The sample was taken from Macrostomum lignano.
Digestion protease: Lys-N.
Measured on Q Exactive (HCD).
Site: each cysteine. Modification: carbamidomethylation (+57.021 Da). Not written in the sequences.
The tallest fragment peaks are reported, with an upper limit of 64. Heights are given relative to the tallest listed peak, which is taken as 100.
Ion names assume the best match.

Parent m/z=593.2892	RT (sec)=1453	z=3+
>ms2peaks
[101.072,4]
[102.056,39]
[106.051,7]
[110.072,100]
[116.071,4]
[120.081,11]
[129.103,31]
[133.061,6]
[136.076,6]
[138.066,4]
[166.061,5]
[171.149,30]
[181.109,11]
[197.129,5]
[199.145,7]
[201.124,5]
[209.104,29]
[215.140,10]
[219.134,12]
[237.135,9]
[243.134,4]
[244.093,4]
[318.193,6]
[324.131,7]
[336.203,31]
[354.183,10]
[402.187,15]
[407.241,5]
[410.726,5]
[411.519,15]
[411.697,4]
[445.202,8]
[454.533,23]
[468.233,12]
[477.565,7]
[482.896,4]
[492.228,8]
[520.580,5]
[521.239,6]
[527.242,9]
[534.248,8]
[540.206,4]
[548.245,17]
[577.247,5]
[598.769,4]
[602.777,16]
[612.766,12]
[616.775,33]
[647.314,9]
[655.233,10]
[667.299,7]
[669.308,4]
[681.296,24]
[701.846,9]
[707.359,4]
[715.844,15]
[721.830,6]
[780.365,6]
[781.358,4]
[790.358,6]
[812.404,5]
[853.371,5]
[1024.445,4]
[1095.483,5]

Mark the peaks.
[(110.072, "imm H"), (102.056, "imm E"), (336.203, "b3"), (171.149, "a2"), (715.844, "b14(2+)"), (219.134, "y2"), (527.242, "y15(3+)"), (647.314, "b13(2+)"), (106.051, "y1"), (324.131, "int. HAD"), (199.145, "b2"), (318.193, "b3-H2O"), (790.358, "y15(2+)"), (780.365, "b15(2+)"), (721.830, "y14(2+)"), (201.124, "y2-H2O"), (853.371, "b8"), (812.404, "y8"), (407.241, "b4"), (781.358, "y15-H2O(2+)")]

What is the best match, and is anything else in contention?
VVHADTDDLGRGGHELS [near certain, 99%]